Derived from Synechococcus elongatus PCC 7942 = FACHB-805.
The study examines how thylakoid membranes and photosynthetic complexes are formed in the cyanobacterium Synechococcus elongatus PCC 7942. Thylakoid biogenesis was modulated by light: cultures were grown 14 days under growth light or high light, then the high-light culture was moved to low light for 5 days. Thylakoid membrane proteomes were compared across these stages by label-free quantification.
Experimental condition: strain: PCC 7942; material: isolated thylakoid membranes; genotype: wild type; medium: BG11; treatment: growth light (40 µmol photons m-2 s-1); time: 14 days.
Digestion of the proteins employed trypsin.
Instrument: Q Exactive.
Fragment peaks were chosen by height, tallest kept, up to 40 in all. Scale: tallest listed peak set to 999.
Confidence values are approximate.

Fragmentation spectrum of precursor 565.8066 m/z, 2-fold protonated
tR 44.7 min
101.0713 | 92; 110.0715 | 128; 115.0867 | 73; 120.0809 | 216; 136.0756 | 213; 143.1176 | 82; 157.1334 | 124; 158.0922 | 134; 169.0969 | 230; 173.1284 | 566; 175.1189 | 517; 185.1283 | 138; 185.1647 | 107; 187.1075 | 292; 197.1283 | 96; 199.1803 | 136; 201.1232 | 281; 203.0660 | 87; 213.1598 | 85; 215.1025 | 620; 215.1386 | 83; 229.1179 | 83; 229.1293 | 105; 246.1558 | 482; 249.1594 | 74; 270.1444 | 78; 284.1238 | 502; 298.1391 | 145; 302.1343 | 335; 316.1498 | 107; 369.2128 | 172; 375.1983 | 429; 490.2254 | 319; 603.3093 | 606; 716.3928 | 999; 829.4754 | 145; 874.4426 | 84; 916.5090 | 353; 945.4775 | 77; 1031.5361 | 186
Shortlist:
#1 VDSILIDEAR (0.99)
Elemental formula: C48H83N13O18
Error: +0.7 ppm
Matched intensity: 76%
Bond coverage: 9 of 9
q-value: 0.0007
Protein match: Protein translocase subunit SecA (secA, Q55357)
Taxon: Synechococcus elongatus
Precursor neutral mass: 1129.599 Da
What each peak is:
| m/z | ion |
|---|---|
| 716.3928 | y6 |
| 215.1025 | b2 |
| 603.3093 | y5 |
| 173.1284 | internal-SI-CO |
| 175.1189 | y1 |
| 284.1238 | b3-H2O |
| 246.1558 | y2 |
| 375.1983 | y3 |
| 916.5090 | y8 |
| 302.1343 | b3 |
| 490.2254 | y4 |
| 187.1075 | a2 |
| 201.1232 | internal-SI |
| 1031.5361 | y9 |
| 829.4754 | y7 |
| 298.1391 | internal-DSI-H2O |
| 158.0922 | y1-NH3 |
| 316.1498 | internal-DSI |
| 229.1293 | y2-NH3 |
| 203.0660 | internal-DS |
| 229.1179 | internal-ID |